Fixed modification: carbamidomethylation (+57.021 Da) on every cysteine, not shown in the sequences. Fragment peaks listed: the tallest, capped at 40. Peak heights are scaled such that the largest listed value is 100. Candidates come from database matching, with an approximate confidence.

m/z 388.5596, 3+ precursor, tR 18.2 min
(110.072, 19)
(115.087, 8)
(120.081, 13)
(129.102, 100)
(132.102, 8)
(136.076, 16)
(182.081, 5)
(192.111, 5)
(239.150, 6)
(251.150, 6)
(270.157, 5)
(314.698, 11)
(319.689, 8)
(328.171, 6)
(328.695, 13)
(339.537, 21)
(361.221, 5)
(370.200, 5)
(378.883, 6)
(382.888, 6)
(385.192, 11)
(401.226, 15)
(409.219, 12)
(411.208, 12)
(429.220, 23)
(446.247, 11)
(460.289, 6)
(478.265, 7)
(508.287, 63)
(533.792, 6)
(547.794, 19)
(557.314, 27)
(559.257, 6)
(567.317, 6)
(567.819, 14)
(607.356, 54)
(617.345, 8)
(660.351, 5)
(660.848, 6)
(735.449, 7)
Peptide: RNGTKVVRSF
Assignment confidence: 99%
Mods: none | Calculated mass: 1162.6571 Da | Precursor error: -0.1 ppm | Explained intensity: 45% | Backbone bonds with an ion: 5 of 9 | From protein: Synapsin-2 (SYN2, Q92777) | Organism: Homo sapiens | Order taken from the database: R1-G3, R8-F10
Fragment annotation:
(110.072, 19) [?]
(115.087, 8) [?]
(120.081, 13) [immonium F]
(129.102, 100) [?]
(132.102, 8) [?]
(136.076, 16) [?]
(182.081, 5) [?]
(192.111, 5) [?]
(239.150, 6) [?]
(251.150, 6) [?]
(270.157, 5) [b5-H2O 2+]
(314.698, 11) [?]
(319.689, 8) [b6-H2O 2+]
(328.171, 6) [b3]
(328.695, 13) [b6 2+]
(339.537, 21) [?]
(361.221, 5) [?]
(370.200, 5) [?]
(378.883, 6) [?]
(382.888, 6) [precursor-NH3 3+]
(385.192, 11) [?]
(401.226, 15) [a4]
(409.219, 12) [y3]
(411.208, 12) [b4-H2O]
(429.220, 23) [b4]
(446.247, 11) [?]
(460.289, 6) [?]
(478.265, 7) [?]
(508.287, 63) [y4]
(533.792, 6) [?]
(547.794, 19) [?]
(557.314, 27) [b5]
(559.257, 6) [?]
(567.317, 6) [?]
(567.819, 14) [?]
(607.356, 54) [y5]
(617.345, 8) [?]
(660.351, 5) [?]
(660.848, 6) [?]
(735.449, 7) [y6]

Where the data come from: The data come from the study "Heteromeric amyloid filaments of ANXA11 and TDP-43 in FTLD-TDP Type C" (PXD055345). Sample species: Homo sapiens. Sample conditions: material: prefrontal cortex, sarkosyl-insoluble filament extract; clinical group: FTLD-TDP type C; extract: sarkosyl-insoluble, chymotrypsin digest; fraction: 4. The proteins were cleaved with chymotrypsin. The fragmentation method was HCD, and the measurements were made on Q Exactive Plus.